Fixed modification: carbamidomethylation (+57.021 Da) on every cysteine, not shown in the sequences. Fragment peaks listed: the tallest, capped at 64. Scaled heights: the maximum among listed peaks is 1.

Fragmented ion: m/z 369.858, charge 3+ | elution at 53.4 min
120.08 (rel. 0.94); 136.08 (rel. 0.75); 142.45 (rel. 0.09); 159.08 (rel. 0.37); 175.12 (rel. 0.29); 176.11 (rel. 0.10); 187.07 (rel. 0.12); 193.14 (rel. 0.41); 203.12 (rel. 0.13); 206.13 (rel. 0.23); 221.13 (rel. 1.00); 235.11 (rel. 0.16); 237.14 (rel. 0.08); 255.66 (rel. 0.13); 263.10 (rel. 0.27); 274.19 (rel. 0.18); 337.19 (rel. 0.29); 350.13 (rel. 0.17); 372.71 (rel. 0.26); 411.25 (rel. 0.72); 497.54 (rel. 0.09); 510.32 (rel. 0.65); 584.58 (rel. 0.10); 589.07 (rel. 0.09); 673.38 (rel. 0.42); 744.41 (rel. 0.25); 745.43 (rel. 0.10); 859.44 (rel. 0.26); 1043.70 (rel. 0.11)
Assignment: TFDAYVHVR [near certain]
PTMs: none | Chemical formula: C51H74N14O14 | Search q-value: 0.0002 | Taxon: Ramazzottius varieornatus | Neutral mass: 1106.552 Da
Peaks accounted for: y(1) at 175.12; y(2) at 274.19; y(3) at 411.25; y(3)++ at 206.13; y(4) at 510.32; y(4)++ at 255.66; y(5) at 673.38; y(5)++ at 337.19; y(6) at 744.41; y(6)++ at 372.71; y(7) at 859.44; a(2) at 221.13; internal DA-CO at 159.08; internal DA at 187.07; internal AY at 235.11; internal VH at 237.14; internal FD at 263.10; internal DAY at 350.13; F immonium at 120.08; Y immonium at 136.08

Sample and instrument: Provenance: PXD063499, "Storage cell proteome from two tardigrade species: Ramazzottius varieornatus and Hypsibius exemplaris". The study covers Ramazzottius varieornatus and Hypsibius exemplaris. Sample conditions: material: storage cells; treatment: starved 48 h. Proteins were proteolysed with trypsin. Spectra were recorded on Orbitrap Exploris 480 using HCD fragmentation.